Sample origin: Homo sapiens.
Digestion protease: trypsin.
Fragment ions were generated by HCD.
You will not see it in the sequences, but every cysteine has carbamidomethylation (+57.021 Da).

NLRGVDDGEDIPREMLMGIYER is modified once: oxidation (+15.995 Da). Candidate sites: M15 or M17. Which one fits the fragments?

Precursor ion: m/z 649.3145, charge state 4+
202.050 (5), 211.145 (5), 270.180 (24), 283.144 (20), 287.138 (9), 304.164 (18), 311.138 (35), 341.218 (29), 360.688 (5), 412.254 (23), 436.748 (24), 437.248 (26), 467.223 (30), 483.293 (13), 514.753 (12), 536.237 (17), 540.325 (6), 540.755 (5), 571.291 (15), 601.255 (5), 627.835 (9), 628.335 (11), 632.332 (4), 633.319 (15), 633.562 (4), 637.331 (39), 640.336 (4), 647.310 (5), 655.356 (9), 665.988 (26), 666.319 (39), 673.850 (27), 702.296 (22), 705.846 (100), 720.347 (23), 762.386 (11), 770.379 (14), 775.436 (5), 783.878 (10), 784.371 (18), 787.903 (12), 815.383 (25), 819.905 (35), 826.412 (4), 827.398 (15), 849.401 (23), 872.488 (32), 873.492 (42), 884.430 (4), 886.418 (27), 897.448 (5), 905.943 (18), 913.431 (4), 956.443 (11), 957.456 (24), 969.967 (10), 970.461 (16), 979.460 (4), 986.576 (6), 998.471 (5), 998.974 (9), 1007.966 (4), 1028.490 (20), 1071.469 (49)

Placement on M17 fits y6 at 784.371, b15^2+ at 849.401 and b16^2+ at 905.943; placement on M15 does not. M17 is the modified position, so the peptide reads NLRGVDDGEDIPREMLM[Oxidation]GIYER.

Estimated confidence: very high
Annotation:
211.15,int IP
287.14,y2-17
304.16,y2
467.22,y3
514.75,y8^2+
536.24,b10^2+
540.33,b5
637.33,y5
647.31,y16^3+
655.36,b6
673.85,y11-64^2+
705.85,y11^2+
762.39,y12^2+
770.38,b7
783.88,b14^2+
784.37,y6
787.90,y13-64^2+
819.91,y13^2+
827.40,b8
849.40,b15^2+
884.43,y14^2+
897.45,y7
905.94,b16^2+
956.44,b9
970.46,y16^2+
979.46,b17^2+
998.97,b18-18^2+
1007.97,b18^2+
1028.49,y8
1071.47,b10